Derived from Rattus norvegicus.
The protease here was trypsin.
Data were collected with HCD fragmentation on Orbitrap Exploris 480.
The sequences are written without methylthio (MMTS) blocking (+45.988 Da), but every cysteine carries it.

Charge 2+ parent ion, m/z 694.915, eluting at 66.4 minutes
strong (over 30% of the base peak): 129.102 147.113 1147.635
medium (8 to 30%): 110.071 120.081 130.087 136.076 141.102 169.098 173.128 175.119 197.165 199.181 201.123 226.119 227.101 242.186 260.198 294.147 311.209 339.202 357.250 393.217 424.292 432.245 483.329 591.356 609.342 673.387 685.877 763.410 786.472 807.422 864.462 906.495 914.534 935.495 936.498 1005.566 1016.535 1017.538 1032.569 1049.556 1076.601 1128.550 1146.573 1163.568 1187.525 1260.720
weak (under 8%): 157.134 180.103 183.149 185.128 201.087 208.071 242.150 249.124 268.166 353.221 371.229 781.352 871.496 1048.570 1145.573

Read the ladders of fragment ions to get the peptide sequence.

The precursor at m/z 694.915, charge 2+, has a neutral mass of 1387.815 Da.

y ladder from the C-terminus, baseline water + proton = 19.018:
y1 147.113: +128.095 = K
y2 260.198: +113.085 = L/I
y3 357.250: +97.052 = P
y5 591.356: +234.106 = possibly A + Y, or F + S, or H + P (order not shown)
y7 807.422: +216.066 = possibly D + T, or E + S (order not shown)
y8 906.495: +99.073 = V
y9 1005.566: +99.071 = V
y10 1076.601: +71.035 = A
y11 1147.635: +71.034 = A
y12 1260.720: +113.085 = L/I
How far from the last y ion to MH+? 128.10 = K

b ladder as read from the N-terminus, with a proton (1.007) as the base:
b2 242.186: +241.179 = possibly K + L/I (order not shown)
b? 483.329: +241.143 = possibly L/I + Q (order not shown)
b? 1032.569: +549.240 = an open gap
From the last b ion to the whole peptide (MH+ - H2O): 338.24 = an open gap

Partial sequence: KLAAVV{216.066}{234.106}PLK. L stands for leucine or isoleucine, which have the same mass.

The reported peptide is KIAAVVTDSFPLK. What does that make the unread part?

216.066 = TD (calculated 216.075)
234.106 = SF (calculated 234.100)
Calculated mass 1387.808 Da; observed 1387.815 Da.

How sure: secure, 99%
Peak identities: 147.113 is y1 | 260.198 is y2 | 357.250 is y3 | 591.356 is y5 | 807.422 is y7 | 906.495 is y8 | 1005.566 is y9 | 1076.601 is y10 | 1147.635 is y11 | 1260.720 is y12 | 242.186 is b2 | 483.329 is b5 | 1032.569 is b10 | 129.102 is y1-H2O | 130.087 is y1-NH3 | 242.150 is int. AAV | 371.229 is int. AVVT | 120.081 is immonium F